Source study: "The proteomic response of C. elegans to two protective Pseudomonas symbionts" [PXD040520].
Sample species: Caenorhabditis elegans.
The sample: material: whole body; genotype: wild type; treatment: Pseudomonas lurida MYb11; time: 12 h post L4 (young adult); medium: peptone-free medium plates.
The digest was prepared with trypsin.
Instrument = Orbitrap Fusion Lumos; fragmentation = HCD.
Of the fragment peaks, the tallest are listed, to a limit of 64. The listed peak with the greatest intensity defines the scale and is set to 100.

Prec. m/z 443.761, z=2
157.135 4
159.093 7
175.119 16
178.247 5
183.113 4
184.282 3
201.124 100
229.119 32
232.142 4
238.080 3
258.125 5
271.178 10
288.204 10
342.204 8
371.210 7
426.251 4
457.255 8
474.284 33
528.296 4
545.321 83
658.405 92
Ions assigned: y1 +R 175.119, y2 +L 288.204, y3 +W 474.284, y4 +A 545.321, y5 +L 658.405, b2 +DL 229.119, b3 +L 342.204, y2-NH3 271.178, y3-NH3 457.255, y4-NH3 528.296, a2 201.124, internal AW 258.125, internal LAW 371.210, immonium W 159.093
Top hit: DLLAWLR, probability 99%
Elemental formula: C42H67N11O10; Calculated mass: 885.5072 Da; Cleavages seen: 5 of 6; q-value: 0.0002; From protein: Retinoid-inducible serine carboxypeptidase (CELE_Y32F6A.5, G5EDP0); Position in protein: 132-138; Species: Caenorhabditis elegans